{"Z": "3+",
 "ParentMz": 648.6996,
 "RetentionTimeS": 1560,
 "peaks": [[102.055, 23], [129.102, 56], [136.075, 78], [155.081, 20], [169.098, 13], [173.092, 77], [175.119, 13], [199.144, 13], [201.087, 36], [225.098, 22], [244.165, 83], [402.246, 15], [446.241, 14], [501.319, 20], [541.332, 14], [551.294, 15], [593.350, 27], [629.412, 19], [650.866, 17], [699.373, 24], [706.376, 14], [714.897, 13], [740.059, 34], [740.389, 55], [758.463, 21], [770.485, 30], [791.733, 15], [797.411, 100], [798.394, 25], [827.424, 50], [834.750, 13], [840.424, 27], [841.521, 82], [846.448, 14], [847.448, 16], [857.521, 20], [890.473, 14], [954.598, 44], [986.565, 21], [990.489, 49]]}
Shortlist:
1) KIVLASSAAIYGDNPTVPK (probable)
Formula: C88H146N22O27
Calculated monoisotopic mass: 1943.0728 Da
Precursor error: +2.2 ppm
Intensity explained: 40%
Source protein: NAD-dependent epimerase/dehydratase (Amuc_0029, B2UL87)
Protein positions: 110-128
Protein's organism: Akkermansia muciniphila
Order not shown by the fragments: K1-A8, G12-N14, P15-V17, P18-K19
Peak labels: 129.102 -> y1-H2O; 136.075 -> immonium Y; 244.165 -> y2; 541.332 -> y5; 770.485 -> b8; 827.424 -> y8; 841.521 -> b9; 890.473 -> b18-H2O 2+; 954.598 -> b10; 990.489 -> y9
Probable co-eluting peptide: AEGDLRENGGYQDAKEVEKVLNR (4+, m/z 648.33): 175.119 -> y1; 201.087 -> b2; 402.246 -> y3; 629.412 -> y5; 857.521 -> y7; 986.565 -> y8

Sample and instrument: Taxon: Akkermansia muciniphila ATCC BAA-835. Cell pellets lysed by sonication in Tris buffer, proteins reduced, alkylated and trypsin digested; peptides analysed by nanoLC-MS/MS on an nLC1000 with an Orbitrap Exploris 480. The sample: strain: MucT (ATCC BAA-835); material: cells; medium: basal medium; treatment: vehicle control; time: 21 h. Protease: trypsin. Instrument = Orbitrap Exploris 480; fragmentation = HCD.